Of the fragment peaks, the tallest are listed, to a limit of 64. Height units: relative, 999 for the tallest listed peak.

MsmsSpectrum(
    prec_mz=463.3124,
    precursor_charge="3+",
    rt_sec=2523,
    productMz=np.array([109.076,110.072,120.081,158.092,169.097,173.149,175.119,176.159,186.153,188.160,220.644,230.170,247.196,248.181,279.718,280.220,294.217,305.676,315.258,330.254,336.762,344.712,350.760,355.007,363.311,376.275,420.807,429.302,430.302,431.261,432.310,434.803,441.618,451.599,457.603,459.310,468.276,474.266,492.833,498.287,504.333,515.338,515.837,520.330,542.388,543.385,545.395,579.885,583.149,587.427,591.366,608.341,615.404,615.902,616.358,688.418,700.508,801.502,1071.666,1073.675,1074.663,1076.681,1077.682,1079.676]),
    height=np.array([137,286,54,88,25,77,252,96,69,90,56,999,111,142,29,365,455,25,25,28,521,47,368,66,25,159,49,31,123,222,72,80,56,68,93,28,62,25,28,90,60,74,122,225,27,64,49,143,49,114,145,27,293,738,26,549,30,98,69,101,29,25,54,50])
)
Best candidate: (+229.16)-K(+229.16)LPAGSK(+229.16)
Confidence in the match: very strong, 99%
Mods: a TMT 6/10/11-plex tag on the N-terminus, a TMT 6/10/11-plex tag on K1 and a TMT 6/10/11-plex tag on K7; Molecular formula: C55[13C]12H117N12[15N]3O15; Monoisotopic mass: 1386.9167 Da; Mass error: -1.0 ppm; Matched intensity: 37%; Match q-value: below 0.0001; Taxon: Mus musculus; Order taken from the database: G5-S6
Peak identities: y1 376.275 | y3 520.330 | y4 591.366 | y5 688.418 | y5^2 344.712 | y6 801.502 | b1 587.427 | b1^2 294.217 | b2 700.508 | b2^2 350.760 | b4^2 434.803 | cleaved tag 230.170

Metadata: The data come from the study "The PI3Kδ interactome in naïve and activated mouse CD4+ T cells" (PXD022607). The sample analysed here came from Mus musculus. Sample details: material: CD4+ T cell blasts; extract: streptavidin affinity purification; mixed: p110δ-AviTag vs control pull-down, unstimulated vs TCR-stimulated. Digestion was done with trypsin. MS instrument: Q Exactive Plus | fragmentation: HCD.